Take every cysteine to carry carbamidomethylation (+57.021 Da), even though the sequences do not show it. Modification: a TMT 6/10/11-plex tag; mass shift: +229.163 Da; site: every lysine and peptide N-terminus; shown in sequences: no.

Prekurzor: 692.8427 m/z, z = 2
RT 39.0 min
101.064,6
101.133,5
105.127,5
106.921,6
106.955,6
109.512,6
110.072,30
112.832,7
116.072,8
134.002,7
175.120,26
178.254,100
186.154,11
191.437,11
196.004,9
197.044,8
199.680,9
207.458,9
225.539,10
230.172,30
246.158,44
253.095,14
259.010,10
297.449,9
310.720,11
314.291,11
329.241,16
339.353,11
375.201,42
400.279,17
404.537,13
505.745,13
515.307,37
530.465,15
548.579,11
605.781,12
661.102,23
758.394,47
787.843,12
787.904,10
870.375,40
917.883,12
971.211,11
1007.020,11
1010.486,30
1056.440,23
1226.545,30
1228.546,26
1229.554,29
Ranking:
1. VADNEHDEAR | very high
Chemical formula: C53[13C]4H90N17[15N]O22
Bonds covered: 7 of 9
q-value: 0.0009
Species: Desulfitobacterium hafniense
Neutral mass: 1383.671 Da
Order not fixed by the main ion series: N4-E5, H6-D7
Fragment matches: y1 at 175.120 | y2 at 246.158 | y3 at 375.201 | y7 at 870.375 | y9 at 1056.440 | b1 at 329.241 | b2 at 400.279 | b3 at 515.307 | b5 at 758.394 | b7 at 1010.486 | b7^2 at 505.745 | b9^2 at 605.781 | internal HD at 253.095 | immonium H at 110.072 | tag ion at 230.172

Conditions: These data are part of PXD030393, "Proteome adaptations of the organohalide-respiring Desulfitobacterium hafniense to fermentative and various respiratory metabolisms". This sample is of Desulfitobacterium hafniense DCB-2 origin. The sample: strain: DCB-2; material: cells; extract: OFF-Gel peptide fraction; fraction: 01. Digestion protease: trypsin. Mass spectrometer Orbitrap Fusion Lumos, fragmentation HCD.